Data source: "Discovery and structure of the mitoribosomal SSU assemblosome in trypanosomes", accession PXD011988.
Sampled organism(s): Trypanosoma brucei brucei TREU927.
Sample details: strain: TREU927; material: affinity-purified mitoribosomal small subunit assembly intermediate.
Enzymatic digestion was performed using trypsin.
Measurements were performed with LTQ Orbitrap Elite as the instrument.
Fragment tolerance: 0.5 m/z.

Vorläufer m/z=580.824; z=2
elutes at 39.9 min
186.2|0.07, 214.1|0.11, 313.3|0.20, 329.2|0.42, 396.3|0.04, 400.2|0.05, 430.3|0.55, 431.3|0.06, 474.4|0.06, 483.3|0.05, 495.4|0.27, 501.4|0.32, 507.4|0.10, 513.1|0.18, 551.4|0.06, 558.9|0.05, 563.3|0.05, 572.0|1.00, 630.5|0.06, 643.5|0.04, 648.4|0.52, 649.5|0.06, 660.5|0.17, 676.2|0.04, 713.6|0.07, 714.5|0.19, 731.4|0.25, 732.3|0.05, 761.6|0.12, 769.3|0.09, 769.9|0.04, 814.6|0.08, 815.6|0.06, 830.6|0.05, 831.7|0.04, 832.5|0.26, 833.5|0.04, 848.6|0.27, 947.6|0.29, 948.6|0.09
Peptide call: NVVSLFATPGR
Confidence: secure, 99%
PTMs: none; Elemental formula: C52H85N15O15; Monoisotopic mass: 1159.6350 Da; Matched intensity: 88%; Protein: Large ribosomal subunit protein bL21m (Tb07.5F10.440, Q57UP4); Position in protein: 97-107; Protein's organism: Trypanosoma brucei; Observed mass: 1159.633 Da
Explained peaks: y3 at 329.2 | y4 at 430.3 | y5 at 501.4 | y6 at 648.4 | y7 at 761.6 | y8 at 848.6 | y9 at 947.6 | y9++ at 474.4 | b2 at 214.1 | b3 at 313.3 | b4 at 400.2 | b6 at 660.5 | b7 at 731.4 | b8 at 832.5 | y5-H2O at 483.3 | y6-H2O at 630.5 | y8-H2O at 830.6 | b5-H2O at 495.4 | b6-NH3 at 643.5 | b7-H2O at 713.6 | b7-NH3 at 714.5 | b8-H2O at 814.6 | a2 at 186.2 | precursor-H2O++ at 572.0 | y4 13C at 431.3 | y6 13C at 649.5 | b7 13C at 732.3 | b8 13C at 833.5 | y9 13C at 948.6